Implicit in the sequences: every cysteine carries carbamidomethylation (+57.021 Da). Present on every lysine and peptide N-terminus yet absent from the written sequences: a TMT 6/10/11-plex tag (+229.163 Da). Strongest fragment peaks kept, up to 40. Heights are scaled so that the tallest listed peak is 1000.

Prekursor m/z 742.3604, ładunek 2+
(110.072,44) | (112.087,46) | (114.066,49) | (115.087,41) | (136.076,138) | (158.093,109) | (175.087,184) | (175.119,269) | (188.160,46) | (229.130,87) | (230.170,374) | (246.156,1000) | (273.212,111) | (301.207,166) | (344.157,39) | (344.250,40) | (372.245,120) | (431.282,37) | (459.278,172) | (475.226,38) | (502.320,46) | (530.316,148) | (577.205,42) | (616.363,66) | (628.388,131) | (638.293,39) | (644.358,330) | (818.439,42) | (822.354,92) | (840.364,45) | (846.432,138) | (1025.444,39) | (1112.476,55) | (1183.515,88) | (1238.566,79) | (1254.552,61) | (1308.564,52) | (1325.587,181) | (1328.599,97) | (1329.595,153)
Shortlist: {"AASANW[Oxidation]YGGDAR": "90%"}
Mass error: +0.5 ppm | Bond coverage: 9 of 11 | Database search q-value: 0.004 | Protein's organism: Drosophila melanogaster
Marked peaks: 112.087: imm R-17, 136.076: imm Y, 158.093: y1-17, 175.119: y1, 229.130: y2-17, 230.170: tag ion, 246.156: y2, 273.212: a1, 301.207: b1, 344.157: y3-17, 344.250: a2, 372.245: b2, 431.282: a3, 459.278: b3, 475.226: y5, 502.320: a4, 530.316: b4, 616.363: a5, 638.293: y6, 644.358: b5, 818.439: a6, 822.354: y7-18, 840.364: y7, 846.432: b6, 1025.444: y9, 1112.476: y10, 1183.515: y11, 1238.566: b10

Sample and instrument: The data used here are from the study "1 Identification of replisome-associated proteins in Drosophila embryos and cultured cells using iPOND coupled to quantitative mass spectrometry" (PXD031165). The analysed material came from Drosophila melanogaster. Experimental condition: extract: iPOND streptavidin pull-down of EdU-labelled nascent chromatin; multiplexed conditions: EdU pulse and thymidine chase replicates. The enzyme used for digestion was trypsin. Note that fragmentation was by HCD.